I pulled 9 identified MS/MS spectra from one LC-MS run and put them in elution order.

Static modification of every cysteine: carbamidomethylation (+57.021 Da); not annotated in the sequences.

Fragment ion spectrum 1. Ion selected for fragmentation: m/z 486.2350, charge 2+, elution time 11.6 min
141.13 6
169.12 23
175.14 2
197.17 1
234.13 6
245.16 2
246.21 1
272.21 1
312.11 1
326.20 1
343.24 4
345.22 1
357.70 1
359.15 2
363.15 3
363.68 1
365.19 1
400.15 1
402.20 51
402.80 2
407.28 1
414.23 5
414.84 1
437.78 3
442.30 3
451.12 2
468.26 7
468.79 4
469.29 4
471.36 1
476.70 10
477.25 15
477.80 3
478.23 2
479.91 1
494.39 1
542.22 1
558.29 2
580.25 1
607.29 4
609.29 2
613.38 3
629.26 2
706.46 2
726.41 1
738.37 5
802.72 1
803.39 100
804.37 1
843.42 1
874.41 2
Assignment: PAPVEDESK (0.99)
Fragment ions: 141.13 (a2), 169.12 (b2), 234.13 (y2), 363.15 (y3), 402.20 (y7++), 437.78 (y8++), 477.25 (p-H2O++), 607.29 (y5), 609.29 (b6), 738.37 (b7), 803.39 (y7), 804.37 (y7 M+1), 874.41 (y8)

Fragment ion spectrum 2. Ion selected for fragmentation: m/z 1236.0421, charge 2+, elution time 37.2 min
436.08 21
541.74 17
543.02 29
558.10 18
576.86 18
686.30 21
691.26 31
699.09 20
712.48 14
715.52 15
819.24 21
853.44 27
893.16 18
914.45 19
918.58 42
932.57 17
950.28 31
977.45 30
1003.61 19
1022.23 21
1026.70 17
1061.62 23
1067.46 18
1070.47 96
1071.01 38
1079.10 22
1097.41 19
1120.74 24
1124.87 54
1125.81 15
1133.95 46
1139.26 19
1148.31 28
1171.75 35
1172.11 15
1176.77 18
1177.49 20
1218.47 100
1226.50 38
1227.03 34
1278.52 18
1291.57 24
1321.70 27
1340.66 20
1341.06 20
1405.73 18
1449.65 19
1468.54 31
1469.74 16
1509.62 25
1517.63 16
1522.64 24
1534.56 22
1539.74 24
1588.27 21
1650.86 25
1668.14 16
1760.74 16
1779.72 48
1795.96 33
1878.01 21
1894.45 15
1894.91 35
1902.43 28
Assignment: NTDTGGEQQAEYEEVKDEKDGK as its M+1 isotope (0.99)
Fragment ions: 691.26 (y6), 819.24 (y7), 914.45 (b9-NH3), 918.58 (y8), 1070.47 (y19++), 1133.95 (b20++), 1176.77 (y10), 1226.50 (p-H2O++), 1321.70 (y11-H2O), 1468.54 (y12), 1522.64 (y13-NH3), 1534.56 (b14-H2O), 1539.74 (y13), 1650.86 (y14-NH3), 1779.72 (b16), 1795.96 (y15), 1894.91 (b17)

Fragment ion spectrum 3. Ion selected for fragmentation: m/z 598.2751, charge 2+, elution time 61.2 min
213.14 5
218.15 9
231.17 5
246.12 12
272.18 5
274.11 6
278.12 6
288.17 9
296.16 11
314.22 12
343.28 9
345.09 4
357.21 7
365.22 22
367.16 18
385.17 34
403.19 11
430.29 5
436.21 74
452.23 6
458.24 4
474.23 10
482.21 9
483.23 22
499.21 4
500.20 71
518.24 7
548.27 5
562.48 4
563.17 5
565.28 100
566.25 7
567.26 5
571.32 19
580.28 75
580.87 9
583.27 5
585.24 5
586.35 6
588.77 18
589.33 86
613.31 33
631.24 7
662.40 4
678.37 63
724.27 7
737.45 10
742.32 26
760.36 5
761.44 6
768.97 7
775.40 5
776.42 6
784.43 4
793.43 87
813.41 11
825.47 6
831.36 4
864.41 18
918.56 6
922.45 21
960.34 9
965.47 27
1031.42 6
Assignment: ETTADLEAM[+15.9949]AK (0.99)
Fragment ions: 213.14 (b2-H2O), 218.15 (y2), 231.17 (b2), 314.22 (b3-H2O), 365.22 (y3), 385.17 (b4-H2O), 403.19 (b4), 436.21 (y4), 474.23 (y9-H2O++), 483.23 (y9++), 500.20 (b5-H2O), 518.24 (b5), 548.27 (y5-NH3), 565.28 (y5), 566.25 (y5 M+1), 589.33 (p-H2O++), 613.31 (b6-H2O), 631.24 (b6), 678.37 (y6), 742.32 (b7-H2O), 760.36 (b7), 775.40 (y7-H2O), 776.42 (y7-NH3), 793.43 (y7), 813.41 (b8-H2O), 831.36 (b8), 864.41 (y8), 960.34 (b9-H2O), 965.47 (y9), 1031.42 (b10-H2O)

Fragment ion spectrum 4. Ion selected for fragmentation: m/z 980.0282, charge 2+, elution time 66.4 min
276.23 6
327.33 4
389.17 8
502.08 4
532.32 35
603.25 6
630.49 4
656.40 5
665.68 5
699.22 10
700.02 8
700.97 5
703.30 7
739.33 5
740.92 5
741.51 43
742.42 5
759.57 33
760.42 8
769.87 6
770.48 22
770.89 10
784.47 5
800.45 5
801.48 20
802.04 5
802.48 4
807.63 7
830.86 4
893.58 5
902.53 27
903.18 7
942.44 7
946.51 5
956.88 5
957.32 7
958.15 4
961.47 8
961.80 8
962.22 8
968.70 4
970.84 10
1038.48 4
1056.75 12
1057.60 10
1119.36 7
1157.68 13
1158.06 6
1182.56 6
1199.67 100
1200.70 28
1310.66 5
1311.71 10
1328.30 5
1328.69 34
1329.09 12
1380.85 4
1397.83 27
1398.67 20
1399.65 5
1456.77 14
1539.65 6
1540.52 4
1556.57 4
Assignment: IGAIFKEPTVTPTAEQQK as its M+1 isotope (0.99)
Fragment ions: 327.33 (a4), 532.32 (y4), 603.25 (y5), 630.49 (b6), 741.51 (b7-H2O), 759.57 (b7), 760.42 (b7 M+1), 784.47 (y7-NH3), 801.48 (y7), 902.53 (y8), 970.84 (p-H2O++), 1056.75 (b10), 1057.60 (b10 M+1), 1157.68 (b11), 1182.56 (y11-NH3), 1199.67 (y11), 1200.70 (y11 M+1), 1310.66 (y12-H2O), 1311.71 (y12-NH3), 1328.69 (y12), 1456.77 (y13)

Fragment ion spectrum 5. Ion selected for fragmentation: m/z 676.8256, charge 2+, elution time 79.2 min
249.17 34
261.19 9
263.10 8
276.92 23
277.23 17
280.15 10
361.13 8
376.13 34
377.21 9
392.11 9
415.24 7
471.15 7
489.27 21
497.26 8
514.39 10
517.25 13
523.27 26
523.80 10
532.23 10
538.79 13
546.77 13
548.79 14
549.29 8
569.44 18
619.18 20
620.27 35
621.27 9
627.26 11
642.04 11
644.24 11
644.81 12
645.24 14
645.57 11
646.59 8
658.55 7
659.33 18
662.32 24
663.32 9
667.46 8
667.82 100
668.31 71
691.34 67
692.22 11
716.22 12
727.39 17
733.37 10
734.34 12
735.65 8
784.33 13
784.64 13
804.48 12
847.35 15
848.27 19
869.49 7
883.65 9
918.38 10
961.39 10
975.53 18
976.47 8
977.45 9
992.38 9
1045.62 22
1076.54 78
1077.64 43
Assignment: FETGNLAMIN[+0.9840]GGK (0.98)
Fragment ions: 249.17 (a2), 261.19 (y3), 277.23 (b2), 361.13 (b3-NH3), 376.13 (y4), 377.21 (y4 M+1), 471.15 (y5-H2O), 489.27 (y5), 532.23 (b5-NH3), 538.79 (y11++), 549.29 (b5), 620.27 (y6), 621.27 (y6 M+1), 644.24 (b6-H2O), 645.24 (b6-NH3), 662.32 (b6), 663.32 (b6 M+1), 667.82 (p-H2O++), 691.34 (y7), 692.22 (y7 M+1), 733.37 (b7), 804.48 (y8), 847.35 (b8-NH3), 918.38 (y9), 975.53 (y10), 976.47 (y10 M+1), 977.45 (b9), 1076.54 (y11), 1077.64 (y11 M+1)

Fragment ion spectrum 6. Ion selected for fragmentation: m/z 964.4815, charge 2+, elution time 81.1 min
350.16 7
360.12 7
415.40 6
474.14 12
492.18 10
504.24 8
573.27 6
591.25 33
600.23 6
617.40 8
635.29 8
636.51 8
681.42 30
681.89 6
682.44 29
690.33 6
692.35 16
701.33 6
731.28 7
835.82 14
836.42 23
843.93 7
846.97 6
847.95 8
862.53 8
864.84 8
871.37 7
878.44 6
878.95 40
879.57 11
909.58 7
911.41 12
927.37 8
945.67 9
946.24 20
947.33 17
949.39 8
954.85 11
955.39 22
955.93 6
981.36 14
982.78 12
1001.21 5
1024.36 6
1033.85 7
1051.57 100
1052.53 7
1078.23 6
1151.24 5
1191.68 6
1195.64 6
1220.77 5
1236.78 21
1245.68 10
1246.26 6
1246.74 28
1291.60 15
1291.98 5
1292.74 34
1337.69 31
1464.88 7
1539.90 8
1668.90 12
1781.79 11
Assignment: [+27.9949]-VYSNVTGKPYTSVDEIK (0.85)
Fragment ions: 350.16 (a3), 360.12 (b3-H2O), 474.14 (b4-H2O), 492.18 (b4), 504.24 (y4), 573.27 (b5-H2O), 591.25 (b5), 690.33 (y6), 692.35 (b6), 731.28 (b7-H2O), 955.39 (p-H2O++), 1051.57 (y9), 1052.53 (y9 M+1), 1220.77 (b11-H2O), 1236.78 (y11), 1337.69 (y12), 1539.90 (b14), 1668.90 (b15), 1781.79 (b16)

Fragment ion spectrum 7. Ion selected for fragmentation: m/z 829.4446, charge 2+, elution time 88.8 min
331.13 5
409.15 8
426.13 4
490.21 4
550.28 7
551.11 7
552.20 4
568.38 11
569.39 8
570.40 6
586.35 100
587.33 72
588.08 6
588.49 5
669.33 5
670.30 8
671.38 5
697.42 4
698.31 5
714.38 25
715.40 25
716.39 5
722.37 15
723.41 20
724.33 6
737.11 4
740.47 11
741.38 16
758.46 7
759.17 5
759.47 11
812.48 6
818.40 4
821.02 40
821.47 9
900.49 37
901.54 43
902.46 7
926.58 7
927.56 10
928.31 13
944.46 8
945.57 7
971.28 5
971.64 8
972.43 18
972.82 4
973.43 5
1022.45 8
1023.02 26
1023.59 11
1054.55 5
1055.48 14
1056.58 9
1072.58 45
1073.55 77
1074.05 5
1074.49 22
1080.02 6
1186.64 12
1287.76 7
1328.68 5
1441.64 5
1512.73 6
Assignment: SVANTLTAWQPGTLAK (0.90)
Fragment ions: 331.13 (y3), 568.38 (y6-H2O or b6-H2O), 586.35 (y6 or b6), 669.33 (b7-H2O), 670.30 (b7-NH3), 697.42 (y7-NH3), 714.38 (y7), 740.47 (b8-H2O), 741.38 (b8-NH3), 758.46 (b8), 900.49 (y8), 926.58 (b9-H2O), 944.46 (b9), 971.64 (y9), 1055.48 (b10-NH3), 1056.58 (b10-NH3 M+1), 1072.58 (y10)

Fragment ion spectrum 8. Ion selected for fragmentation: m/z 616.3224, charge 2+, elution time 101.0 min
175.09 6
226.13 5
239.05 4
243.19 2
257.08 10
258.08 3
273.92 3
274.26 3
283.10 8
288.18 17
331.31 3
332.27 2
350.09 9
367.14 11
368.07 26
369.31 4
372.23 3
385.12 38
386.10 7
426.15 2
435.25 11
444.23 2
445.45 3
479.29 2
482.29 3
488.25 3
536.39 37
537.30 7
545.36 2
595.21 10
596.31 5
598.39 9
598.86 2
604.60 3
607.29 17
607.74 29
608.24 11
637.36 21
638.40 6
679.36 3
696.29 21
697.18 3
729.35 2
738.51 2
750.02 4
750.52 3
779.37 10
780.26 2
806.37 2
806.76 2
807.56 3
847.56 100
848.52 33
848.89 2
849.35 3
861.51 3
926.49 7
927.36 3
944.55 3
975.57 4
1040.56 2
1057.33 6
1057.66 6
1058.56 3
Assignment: [+27.9949]-GGNQPLTTFLR (0.85)
Fragment ions: 175.09 (y1), 239.05 (b3-H2O), 257.08 (b3), 288.18 (y2), 367.14 (b4-H2O), 368.07 (b4-NH3), 385.12 (b4), 386.10 (b4 M+1), 435.25 (y3), 482.29 (b5), 488.25 (y8++), 536.39 (y4), 537.30 (y4 M+1), 545.36 (y9++), 595.21 (b6), 596.31 (b6 M+1), 607.29 (p-H2O++), 637.36 (y5), 638.40 (y5 M+1), 679.36 (b7-NH3), 696.29 (b7), 697.18 (b7 M+1), 750.52 (y6), 779.37 (b8-H2O), 847.56 (y7), 848.52 (y7 M+1), 926.49 (b9-H2O), 944.55 (b9), 975.57 (y8), 1040.56 (b10-NH3), 1057.66 (b10), 1058.56 (b10 M+1)

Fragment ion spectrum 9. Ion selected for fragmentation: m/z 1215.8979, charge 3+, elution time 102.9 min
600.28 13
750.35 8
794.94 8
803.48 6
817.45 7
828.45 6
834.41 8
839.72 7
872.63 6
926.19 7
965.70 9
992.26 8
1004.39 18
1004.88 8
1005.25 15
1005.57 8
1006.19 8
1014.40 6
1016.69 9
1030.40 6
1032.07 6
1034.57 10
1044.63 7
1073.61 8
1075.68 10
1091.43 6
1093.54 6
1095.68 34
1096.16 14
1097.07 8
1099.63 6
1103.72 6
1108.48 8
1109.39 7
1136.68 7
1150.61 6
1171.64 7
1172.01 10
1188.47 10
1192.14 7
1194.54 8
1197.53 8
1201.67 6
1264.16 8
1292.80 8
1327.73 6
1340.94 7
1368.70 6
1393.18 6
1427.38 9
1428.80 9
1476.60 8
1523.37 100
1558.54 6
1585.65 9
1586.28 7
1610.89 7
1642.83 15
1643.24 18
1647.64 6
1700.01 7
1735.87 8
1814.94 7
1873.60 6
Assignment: SSADPAAPVVEFTSDSADKLASASCSTPYVASDAAAK as its M+1 isotope (0.90)
Fragment ions: 600.28 (b7), 1030.40 (b21++), 1093.54 (y11), 1095.68 (y33+++), 1171.64 (b12), 1427.38 (y14), 1523.37 (y30++), 1585.65 (y16), 1642.83 (y33++), 1735.87 (y35++)

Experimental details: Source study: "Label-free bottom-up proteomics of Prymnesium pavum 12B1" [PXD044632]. Sample: Prymnesium parvum. Experimental condition: strain: 12B1; material: lyophilized cell pellet; extract: tryptic peptides (urea/SDS lysate). Proteins were subjected to digestion with trypsin. Instrument and fragmentation method: Orbitrap Fusion, CID. Fragment masses are of low resolution, good to about 0.5 m/z.